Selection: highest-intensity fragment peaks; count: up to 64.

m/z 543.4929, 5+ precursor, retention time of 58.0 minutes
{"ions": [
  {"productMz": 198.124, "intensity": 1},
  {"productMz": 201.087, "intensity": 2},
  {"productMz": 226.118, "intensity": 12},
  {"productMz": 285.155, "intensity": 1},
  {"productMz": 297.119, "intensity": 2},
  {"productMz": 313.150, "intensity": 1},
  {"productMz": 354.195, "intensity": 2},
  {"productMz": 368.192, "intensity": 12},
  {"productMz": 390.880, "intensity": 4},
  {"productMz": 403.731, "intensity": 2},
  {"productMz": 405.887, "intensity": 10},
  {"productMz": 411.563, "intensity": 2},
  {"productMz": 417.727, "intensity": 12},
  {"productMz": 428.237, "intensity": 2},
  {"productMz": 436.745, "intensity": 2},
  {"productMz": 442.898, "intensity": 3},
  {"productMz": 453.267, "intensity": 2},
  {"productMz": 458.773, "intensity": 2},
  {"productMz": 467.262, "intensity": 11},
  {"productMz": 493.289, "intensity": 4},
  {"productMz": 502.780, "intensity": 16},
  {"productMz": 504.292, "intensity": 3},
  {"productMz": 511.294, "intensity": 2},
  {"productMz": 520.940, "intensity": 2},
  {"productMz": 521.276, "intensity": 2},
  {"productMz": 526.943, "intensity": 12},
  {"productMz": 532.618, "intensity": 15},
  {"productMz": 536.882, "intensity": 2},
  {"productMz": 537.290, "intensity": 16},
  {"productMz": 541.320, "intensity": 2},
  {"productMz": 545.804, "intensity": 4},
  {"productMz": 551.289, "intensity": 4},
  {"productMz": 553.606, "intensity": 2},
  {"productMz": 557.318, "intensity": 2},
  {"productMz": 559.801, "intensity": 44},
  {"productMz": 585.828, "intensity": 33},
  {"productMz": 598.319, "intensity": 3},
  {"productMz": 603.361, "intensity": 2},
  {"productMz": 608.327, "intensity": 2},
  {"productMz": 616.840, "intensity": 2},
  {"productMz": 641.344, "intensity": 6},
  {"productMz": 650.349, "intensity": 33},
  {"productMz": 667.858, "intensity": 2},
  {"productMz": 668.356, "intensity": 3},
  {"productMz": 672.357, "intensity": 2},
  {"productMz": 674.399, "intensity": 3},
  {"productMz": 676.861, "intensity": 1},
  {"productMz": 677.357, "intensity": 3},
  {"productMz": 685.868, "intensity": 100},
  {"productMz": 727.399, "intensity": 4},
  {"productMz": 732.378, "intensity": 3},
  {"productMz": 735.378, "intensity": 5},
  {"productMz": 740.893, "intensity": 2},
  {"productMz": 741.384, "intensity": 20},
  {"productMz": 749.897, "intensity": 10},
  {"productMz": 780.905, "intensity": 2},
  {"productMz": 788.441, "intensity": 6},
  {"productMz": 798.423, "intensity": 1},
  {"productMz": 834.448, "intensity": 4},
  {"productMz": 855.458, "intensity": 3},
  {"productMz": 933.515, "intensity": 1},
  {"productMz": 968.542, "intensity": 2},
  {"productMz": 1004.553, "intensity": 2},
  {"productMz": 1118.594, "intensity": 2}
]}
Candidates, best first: {"SDKPVAHVVANPQAEGQLQWLNRR": "very high, 99%"}
Formula: C118H189N39O35 | Calculated mass: 2712.4208 Da | Mass error: +2.7 ppm | Measured neutral mass: 2712.428 Da | Order not fixed by the main ion series: S1-A6, Q19-R24
Annotated peaks:
y11++	685.868
b11++	559.801
y9++	585.828
y10++	650.349
y12-NH3++	741.384
b10++	502.780
y13+++	532.618
int PQ	226.118
b8++	417.727
b7++	368.192
b9++	467.262
y12++	749.897
b12+++	405.887
y10-H2O++	641.344
b7+	735.378
y7++	493.289
y5-NH3+	727.399
b11-NH3++	551.289
b8+	834.448
y11-NH3++	677.357
int PVAHV	504.292
b6+	598.319
int PVAHVV	603.361
y4-NH3+	541.320
y3-NH3+	428.237
y8++	557.318
y6++	436.745
b10+	1004.553
b12++	608.327
b11+	1118.594
y7-NH3+	968.542
y12-H2O++	740.893
b13++	672.357
int AE	201.087
b3-H2O+	313.150
b9+	933.515
int VAN	285.155
y11-H2O++	676.861
y13++	798.423
int PQ-CO	198.124

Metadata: Derived from Homo sapiens. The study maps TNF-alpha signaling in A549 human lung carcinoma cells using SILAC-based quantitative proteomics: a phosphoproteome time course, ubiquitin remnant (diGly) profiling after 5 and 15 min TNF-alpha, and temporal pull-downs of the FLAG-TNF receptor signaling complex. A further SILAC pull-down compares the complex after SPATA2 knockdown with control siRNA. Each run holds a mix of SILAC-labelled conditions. Conditions of this sample: strain: A549; material: cells; treatment: TNF-alpha; extract: FLAG-TNF receptor complex pull-down, in-gel digestion; method: SILAC labelling; fraction: 8. The fragments were produced by HCD.